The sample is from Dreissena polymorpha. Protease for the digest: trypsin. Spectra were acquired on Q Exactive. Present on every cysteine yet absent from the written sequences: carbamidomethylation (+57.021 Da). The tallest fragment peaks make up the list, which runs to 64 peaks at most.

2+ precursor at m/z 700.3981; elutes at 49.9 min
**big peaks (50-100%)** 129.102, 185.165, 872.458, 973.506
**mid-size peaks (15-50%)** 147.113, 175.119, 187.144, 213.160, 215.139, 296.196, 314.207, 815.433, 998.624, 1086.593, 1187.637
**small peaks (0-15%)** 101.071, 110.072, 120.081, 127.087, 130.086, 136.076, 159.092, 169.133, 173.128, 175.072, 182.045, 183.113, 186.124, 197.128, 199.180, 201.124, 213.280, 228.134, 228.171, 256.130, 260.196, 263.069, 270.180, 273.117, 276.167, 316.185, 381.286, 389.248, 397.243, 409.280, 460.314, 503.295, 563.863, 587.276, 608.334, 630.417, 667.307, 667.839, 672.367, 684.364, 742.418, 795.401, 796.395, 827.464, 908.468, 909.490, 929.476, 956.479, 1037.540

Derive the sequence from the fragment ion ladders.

From precursor m/z 700.3981 and charge 2+, the neutral mass comes to 1398.782 Da.

The y series is read from the C-terminus and starts from water plus a proton (19.018):
y1 175.119: +156.101 = R
y2 276.167: +101.048 = T
y3 389.248: +113.081 = L/I
y4 503.295: +114.047 = N
y 815.433: +312.138 = unidentified residues
y 872.458: +57.025 = G
y 973.506: +101.048 = T
y 1086.593: +113.087 = L/I
y 1187.637: +101.044 = T
End of the y ladder to MH+: 212.15 = tentatively L/I + V, order unknown

b series (read from the N-terminus; start 1.007, a proton):
b2 213.160: +212.153 = tentatively L/I + V, order unknown
b3 314.207: +101.047 = T

Sequence with mass gaps: [212.153]TLTG[312.138]NLTR. L stands for leucine or isoleucine, which have the same mass.

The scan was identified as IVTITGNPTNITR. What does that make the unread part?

- IV: calculated 212.152, observed 212.153
- NPT: calculated 312.143, observed 312.138
The peptide's calculated mass is 1398.783 Da.

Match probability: 99%
Peak identities: 173.128 is int VT-CO, 175.119 is y1, 183.113 is int VT-H2O, 185.165 is a2, 187.144 is int TI-CO, 197.128 is int TI-H2O, 201.124 is int VT, 213.160 is b2, 215.139 is int TI, 228.134 is int NI, 273.117 is int TGN, 276.167 is y2, 296.196 is b3-H2O, 314.207 is b3, 316.185 is int TIT, 389.248 is y3, 409.280 is b4-H2O, 503.295 is y4, 684.364 is y6-NH3, 815.433 is y7, 872.458 is y8, 956.479 is y9-NH3, 973.506 is y9, 1086.593 is y10, 1187.637 is y11
Further peaks fit a co-eluting peptide: SSVKPTAVGISLIK (2+, m/z 700.43): 147.113 is y1, 175.072 is b2, 260.196 is y2, 460.314 is y4, 630.417 is y6, 827.464 is b9, 998.624 is y10